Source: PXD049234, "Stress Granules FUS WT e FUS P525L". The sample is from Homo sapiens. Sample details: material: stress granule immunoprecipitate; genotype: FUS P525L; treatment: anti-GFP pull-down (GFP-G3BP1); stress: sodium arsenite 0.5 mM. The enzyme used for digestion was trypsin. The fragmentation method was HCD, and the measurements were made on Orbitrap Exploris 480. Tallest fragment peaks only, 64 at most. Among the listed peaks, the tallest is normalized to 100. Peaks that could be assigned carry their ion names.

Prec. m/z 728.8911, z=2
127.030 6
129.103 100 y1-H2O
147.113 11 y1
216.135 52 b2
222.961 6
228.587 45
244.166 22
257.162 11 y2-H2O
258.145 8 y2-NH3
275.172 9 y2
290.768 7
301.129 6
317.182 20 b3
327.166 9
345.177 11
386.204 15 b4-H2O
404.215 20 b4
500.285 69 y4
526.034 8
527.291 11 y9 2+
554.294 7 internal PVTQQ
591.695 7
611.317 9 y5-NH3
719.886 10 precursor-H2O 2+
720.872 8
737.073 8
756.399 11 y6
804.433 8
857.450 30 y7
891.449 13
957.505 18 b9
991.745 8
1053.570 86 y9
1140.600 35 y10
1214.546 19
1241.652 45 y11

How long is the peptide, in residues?
Its length is 13 residues.

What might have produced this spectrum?
SKTSPVTQQPQQK [99%]

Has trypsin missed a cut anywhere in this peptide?
1 missed: after K2.

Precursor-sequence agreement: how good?
Using the theoretical m/z of 728.8914, one obtains an error of -0.3 ppm.

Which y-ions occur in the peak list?
y1, y2, y4, y6, y7, y9, y10 and y11.

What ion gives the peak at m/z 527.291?
m/z 527.291 is labelled y9 2+, which refers to the last 9 residues (PVTQQPQQK), charge 2+.